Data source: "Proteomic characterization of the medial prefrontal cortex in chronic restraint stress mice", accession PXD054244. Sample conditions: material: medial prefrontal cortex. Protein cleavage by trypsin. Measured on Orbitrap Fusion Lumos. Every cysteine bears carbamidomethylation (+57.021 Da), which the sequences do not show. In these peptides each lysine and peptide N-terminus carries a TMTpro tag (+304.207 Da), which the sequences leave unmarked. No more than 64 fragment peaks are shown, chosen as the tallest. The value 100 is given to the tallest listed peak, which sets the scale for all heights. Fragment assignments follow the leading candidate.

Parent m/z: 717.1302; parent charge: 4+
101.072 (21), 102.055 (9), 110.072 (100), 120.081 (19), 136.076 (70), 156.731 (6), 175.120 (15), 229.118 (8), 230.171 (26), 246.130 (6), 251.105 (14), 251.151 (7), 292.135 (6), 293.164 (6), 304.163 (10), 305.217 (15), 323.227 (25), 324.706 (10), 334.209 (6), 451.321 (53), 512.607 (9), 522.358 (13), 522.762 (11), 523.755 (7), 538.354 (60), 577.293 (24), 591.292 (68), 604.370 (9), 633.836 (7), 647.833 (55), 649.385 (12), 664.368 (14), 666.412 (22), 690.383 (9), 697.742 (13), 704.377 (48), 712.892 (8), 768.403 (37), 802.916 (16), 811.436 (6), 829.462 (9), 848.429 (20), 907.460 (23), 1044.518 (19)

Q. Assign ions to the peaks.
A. 451.321 y(1)+ +K, 538.354 y(2)+ +S, 666.412 y(3)+ +Q, 664.368 b(3)+ +MLD, 907.460 b(5)+ +EN, 1044.518 b(6)+ +H, 522.762 b(6)++, 591.292 b(7)++ +H, 647.833 b(8)++ +L, 704.377 b(9)++ +I, 768.403 b(10)++ +Q, 512.607 b(10)+++, 848.429 b(11)++ +C, 649.385 y(3)-NH3+, 324.706 y(3)-H2O++, 229.118 int(LD), 251.151 int(HL), 101.072 immonium Q, 102.055 immonium E, 110.072 immonium H, 136.076 immonium Y, 305.217 cleaved tag

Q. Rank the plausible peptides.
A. MLDENHHLIQCILDYQSK
Match confidence: 99%